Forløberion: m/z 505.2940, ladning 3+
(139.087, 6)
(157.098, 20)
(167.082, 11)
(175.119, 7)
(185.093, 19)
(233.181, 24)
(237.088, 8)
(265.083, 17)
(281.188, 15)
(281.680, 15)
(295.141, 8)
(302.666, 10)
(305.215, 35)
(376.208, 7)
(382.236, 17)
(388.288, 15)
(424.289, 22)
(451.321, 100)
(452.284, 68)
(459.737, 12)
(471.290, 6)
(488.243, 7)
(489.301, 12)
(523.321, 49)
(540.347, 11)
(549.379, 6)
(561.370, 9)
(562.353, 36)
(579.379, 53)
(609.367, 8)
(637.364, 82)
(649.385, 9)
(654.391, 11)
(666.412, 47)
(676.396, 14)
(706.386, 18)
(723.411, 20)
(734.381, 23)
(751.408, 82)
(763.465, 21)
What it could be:
1. [TMTpro]-FANNPSQK[TMTpro]: 99%
Modifications: a TMTpro tag on the N-terminus and a TMTpro tag on K8
Error: +3.7 ppm
Peak identities: 451.32 y1; 751.41 b4; 637.36 b3; 452.28 b1; 579.38 y2; 523.32 b2; 666.41 y3; 562.35 y2-NH3; 305.22 intact tag; 734.38 b4-NH3; 424.29 a1; 763.47 y4; 157.10 PS-CO internal; 723.41 a4; 185.09 PS internal; 382.24 y4^2; 281.68 y2-NH3^2; 167.08 PS-H2O internal; 649.39 y3-NH3; 561.37 y2-H2O; 609.37 a3

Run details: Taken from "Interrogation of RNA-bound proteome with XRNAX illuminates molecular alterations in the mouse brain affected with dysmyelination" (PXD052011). The sample was sourced from Mus musculus. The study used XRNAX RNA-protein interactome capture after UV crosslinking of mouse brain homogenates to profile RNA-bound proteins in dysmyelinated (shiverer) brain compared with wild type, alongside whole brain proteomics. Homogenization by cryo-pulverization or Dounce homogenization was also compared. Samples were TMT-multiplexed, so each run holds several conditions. Conditions of this sample: material: whole brain. The peptides result from digestion with trypsin. Instrument: Q Exactive HF-X; fragmentation: HCD.